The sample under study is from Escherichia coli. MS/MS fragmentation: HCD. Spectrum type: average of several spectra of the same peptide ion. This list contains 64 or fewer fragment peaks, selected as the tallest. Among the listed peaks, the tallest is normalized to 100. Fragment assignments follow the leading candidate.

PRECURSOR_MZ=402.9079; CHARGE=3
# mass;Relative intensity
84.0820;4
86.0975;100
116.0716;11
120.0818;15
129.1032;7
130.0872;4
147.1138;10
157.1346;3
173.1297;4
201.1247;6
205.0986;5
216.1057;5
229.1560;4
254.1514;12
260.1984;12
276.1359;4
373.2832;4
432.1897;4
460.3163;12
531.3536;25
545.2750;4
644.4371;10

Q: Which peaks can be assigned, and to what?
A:
* 147.1138 = y1 +K
* 260.1984 = y2 +L
* 373.2832 = y3 +L
* 460.3163 = y4 +S
* 531.3536 = y5 +A
* 644.4371 = y6 +L
* 205.0986 = b2 +FG
* 276.1359 = b3 +A
* 129.1032 = y1-H2O
* 130.0872 = y1-NH3
* 432.1897 = b5-H2O
* 545.2750 = b6-H2O
* 173.1297 = int. SL-CO
* 201.1247 = int. SL
* 84.0820 = K-NH3 immonium
* 86.0975 = L/I immonium
* 120.0818 = F immonium

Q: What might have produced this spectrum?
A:
1) FGASSLLASLLK: 99%

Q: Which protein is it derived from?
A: Deoxyribose-phosphate aldolase (deoC, P0A6L0), residues 235 to 246.